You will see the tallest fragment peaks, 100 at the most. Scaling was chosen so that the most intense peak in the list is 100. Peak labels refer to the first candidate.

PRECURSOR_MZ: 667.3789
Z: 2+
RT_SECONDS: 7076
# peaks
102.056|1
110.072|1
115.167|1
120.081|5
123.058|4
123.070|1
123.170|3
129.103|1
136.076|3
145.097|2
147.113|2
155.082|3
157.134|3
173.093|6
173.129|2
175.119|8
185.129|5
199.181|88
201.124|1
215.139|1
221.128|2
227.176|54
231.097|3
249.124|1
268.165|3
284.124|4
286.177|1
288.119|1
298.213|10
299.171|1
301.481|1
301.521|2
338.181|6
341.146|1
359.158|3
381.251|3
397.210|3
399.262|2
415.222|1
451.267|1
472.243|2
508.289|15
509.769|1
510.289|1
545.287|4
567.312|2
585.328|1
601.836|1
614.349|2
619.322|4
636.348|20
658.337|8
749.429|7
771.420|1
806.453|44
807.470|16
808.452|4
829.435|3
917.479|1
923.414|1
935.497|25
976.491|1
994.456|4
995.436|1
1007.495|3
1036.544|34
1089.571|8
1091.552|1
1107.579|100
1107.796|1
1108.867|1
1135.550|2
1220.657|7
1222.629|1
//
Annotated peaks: 1107.579: y10, 199.181: a2, 227.176: b2, 806.453: y7, 1036.544: y9, 935.497: y8, 636.348: y5, 508.289: y4, 298.213: b3, 175.119: y1, 1089.571: y10-H2O, 749.429: y6, 1220.657: y11, 173.093: internal-AT, 338.181: y2, 185.129: internal-IA, 545.287: y10-H2O^2, 619.322: y5-NH3, 808.452: b8-H2O, 157.134: internal-IA-CO, 136.076: Y immonium, 231.097: internal-TE, 359.158: internal-ATEG, 155.082: internal-AT-H2O, 381.251: b4-H2O, 268.165: internal-IAT-H2O, 145.097: internal-AT-CO, 567.312: b6-H2O, 399.262: b4, 510.289: b5-H2O, 451.267: y3, 585.328: b6, 601.836: y11-H2O^2, 917.479: y8-H2O, 415.222: internal-IATE, 288.119: internal-TEG, 286.177: internal-IAT, 509.769: y9-H2O^2, 102.056: E immonium, 299.171: internal-GIQ
Top hit: IIATEGIQGLYR (confidence 99%)
Calculated mass: 1332.7402 Da; Mass error: +2.3 ppm; Explained intensity: 85%; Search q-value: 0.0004; Species: Gallus gallus; Neutral mass: 1332.743 Da; Order not shown by the fragments: none

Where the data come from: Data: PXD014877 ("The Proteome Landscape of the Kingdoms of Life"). Experimental condition: organism: Gallus gallus; fraction: high-pH fraction 7. Cleaved with trypsin. Spectra were acquired by HCD fragmentation; the instrument was Q Exactive.